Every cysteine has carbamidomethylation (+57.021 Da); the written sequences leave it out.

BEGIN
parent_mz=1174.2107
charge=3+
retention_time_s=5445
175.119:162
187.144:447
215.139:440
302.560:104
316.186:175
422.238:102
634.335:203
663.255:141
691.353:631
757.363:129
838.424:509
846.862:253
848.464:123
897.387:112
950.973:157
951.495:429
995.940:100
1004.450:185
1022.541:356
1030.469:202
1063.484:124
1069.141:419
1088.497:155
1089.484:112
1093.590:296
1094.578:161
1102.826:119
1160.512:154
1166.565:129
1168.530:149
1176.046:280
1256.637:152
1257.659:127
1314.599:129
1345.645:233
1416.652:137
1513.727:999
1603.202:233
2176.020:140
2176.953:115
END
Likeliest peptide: TLTPGSHAEHEGKPYCNQPCYAALFGPTGFGR (highly likely)
Molecular formula: C155H226N44O47S2; Theoretical neutral mass: 3519.6088 Da; Precursor error: +0.4 ppm; Bonds covered: 14 of 31; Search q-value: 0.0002; Measured neutral mass: 3519.610 Da; Order not fixed by the main ion series: T1-L2, P4-E11, G12-K13, P14-Q18, P27-G31
Peak assignments: y14+ (1513.73) | y7+ (691.35) | y8+ (838.42) | a2+ (187.14) | b2+ (215.14) | y9+ (951.50) | y10+ (1022.54) | y11+ (1093.59) | y29++ (1603.20) | b13+ (1345.65) | y6+ (634.34) | b18++ (1004.45) | b3+ (316.19) | y1+ (175.12) | y19++ (1088.50) | b11+ (1160.51) | y12+ (1256.64) | parent-NH3+++ (1168.53) | internal PYCNQ (663.26) | y13+ (1416.65) | y14++ (757.36) | y30+++ (1102.83) | b18-NH3++ (995.94)

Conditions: Derived from Tenebrio molitor. Sample conditions: material: ovary; time: 1 days post-eclosion. The peptides come from proteins digested with trypsin. Spectra from Q Exactive HF, fragmentation method HCD.